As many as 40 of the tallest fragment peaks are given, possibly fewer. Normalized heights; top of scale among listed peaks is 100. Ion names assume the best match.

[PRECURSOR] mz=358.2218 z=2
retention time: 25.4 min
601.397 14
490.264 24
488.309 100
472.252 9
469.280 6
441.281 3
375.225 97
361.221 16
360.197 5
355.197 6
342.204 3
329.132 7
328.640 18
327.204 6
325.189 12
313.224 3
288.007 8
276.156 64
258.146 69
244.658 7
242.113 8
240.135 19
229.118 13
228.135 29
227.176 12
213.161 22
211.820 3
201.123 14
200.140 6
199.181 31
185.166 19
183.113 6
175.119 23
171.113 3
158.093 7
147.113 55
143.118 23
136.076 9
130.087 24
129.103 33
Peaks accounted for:
| m/z | ion |
|---|---|
| 147.113 | y1 +K |
| 276.156 | y2 +E |
| 375.225 | y3 +V |
| 488.309 | y4 +I |
| 244.658 | y4++ |
| 601.397 | y5 +L |
| 228.135 | b3 +GGL |
| 129.103 | y1-H2O |
| 130.087 | y1-NH3 |
| 258.146 | y2-H2O |
| 200.140 | a3 |
| 143.118 | internal GL-CO |
| 171.113 | internal GL |
| 185.166 | internal IV-CO |
| 199.181 | internal LI-CO |
| 201.123 | internal VE-CO |
| 213.161 | internal IV |
| 227.176 | internal LI |
| 229.118 | internal VE |
| 342.204 | internal IVE |
First choice: GGLIVEK (99%)
Mods: none; Molecular formula: C32H58N8O10; Monoisotopic mass: 714.4276 Da; Precursor error: +2.0 ppm; Bond coverage: 5 of 6; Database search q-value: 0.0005; Taxon: Brucella abortus; Measured neutral mass: 714.429 Da; Order taken from the database: none

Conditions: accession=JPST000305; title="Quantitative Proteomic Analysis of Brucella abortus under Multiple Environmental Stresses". This sample is of Brucella abortus origin. Experimental condition: strain: 104-M; material: cells. Digestion of the proteins employed trypsin. Acquisition instrument: Q Exactive.